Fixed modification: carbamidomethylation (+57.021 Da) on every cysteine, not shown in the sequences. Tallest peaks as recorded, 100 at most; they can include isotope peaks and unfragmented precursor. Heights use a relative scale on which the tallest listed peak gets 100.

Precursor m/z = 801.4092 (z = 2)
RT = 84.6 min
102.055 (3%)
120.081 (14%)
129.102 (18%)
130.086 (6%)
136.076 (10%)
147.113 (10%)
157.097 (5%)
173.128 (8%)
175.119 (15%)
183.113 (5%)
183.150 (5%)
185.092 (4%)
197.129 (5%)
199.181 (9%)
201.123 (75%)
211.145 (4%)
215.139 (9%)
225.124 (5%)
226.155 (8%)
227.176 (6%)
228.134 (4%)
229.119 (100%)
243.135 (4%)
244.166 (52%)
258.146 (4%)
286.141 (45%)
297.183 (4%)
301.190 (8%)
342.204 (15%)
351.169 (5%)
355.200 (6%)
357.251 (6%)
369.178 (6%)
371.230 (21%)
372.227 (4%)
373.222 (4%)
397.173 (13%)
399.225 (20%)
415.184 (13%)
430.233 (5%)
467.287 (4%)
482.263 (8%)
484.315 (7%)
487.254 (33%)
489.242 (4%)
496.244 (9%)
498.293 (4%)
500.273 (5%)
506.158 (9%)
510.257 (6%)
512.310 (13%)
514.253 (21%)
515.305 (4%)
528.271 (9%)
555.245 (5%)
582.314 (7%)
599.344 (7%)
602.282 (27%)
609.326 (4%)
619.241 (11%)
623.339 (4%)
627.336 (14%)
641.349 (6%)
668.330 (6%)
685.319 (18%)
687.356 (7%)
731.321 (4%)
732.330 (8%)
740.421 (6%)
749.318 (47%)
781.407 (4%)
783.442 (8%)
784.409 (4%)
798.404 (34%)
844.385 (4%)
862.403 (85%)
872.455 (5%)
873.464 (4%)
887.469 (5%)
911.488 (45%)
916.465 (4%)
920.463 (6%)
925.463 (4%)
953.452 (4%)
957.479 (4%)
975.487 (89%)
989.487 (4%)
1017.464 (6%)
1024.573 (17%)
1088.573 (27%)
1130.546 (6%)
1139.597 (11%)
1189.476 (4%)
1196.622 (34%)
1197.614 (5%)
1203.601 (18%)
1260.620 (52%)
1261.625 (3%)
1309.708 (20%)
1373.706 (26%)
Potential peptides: {"VELGDILLM[Oxidation]DGGEPK": "99%"}
Elemental formula: C69H116N16O25S | Theoretical neutral mass: 1600.8018 Da | Matched intensity: 77% | Backbone bonds with an ion: 12 of 14 | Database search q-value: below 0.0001 | Source protein: glutamate N-acetyltransferase (KIW84_061833, A0A9D4W3I3)
Annotation: 229.12 b2; 975.49 y9; 862.40 y8; 201.12 a2; 244.17 y2; 1260.62 y12; 749.32 y7; 911.49 y9-CH4SO; 286.14 internal LGD; 798.40 y8-CH4SO; 1196.62 y12-CH4SO; 487.25 y5; 1088.57 y10; 602.28 y6; 1373.71 y13; 514.25 b5; 371.23 a4; 1309.71 y13-CH4SO; 399.23 b4; 1203.60 y11; 129.10 y1-H2O; 685.32 y7-CH4SO; 1024.57 y10-CH4SO; 342.20 b3; 627.34 b6; 415.18 internal ELGD; 1139.60 y11-CH4SO; 147.11 y1; 496.24 b5-H2O; 215.14 internal EL-CO; 199.18 internal IL-CO; 226.16 y2-H2O; 599.34 a6; 687.36 y13^2; 355.20 y3-H2O; 227.18 internal IL; 130.09 y1-NH3; 740.42 b7; 225.12 internal EL-H2O; 430.23 y4; 243.14 internal EL; 609.33 b6-H2O; 957.48 y9-H2O; 844.39 y8-H2O; 489.24 internal LLM[Oxidation]D; 1261.63 y12 isotope; 102.06 immonium E

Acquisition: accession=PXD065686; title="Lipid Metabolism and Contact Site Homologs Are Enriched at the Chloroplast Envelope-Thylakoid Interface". The sample is from Lathyrus oleraceus. Experimental condition: material: chloroplast membrane fraction; extract: sucrose gradient membrane fraction, in-gel tryptic digest. Proteolysis was carried out with trypsin. MS used: Orbitrap Eclipse.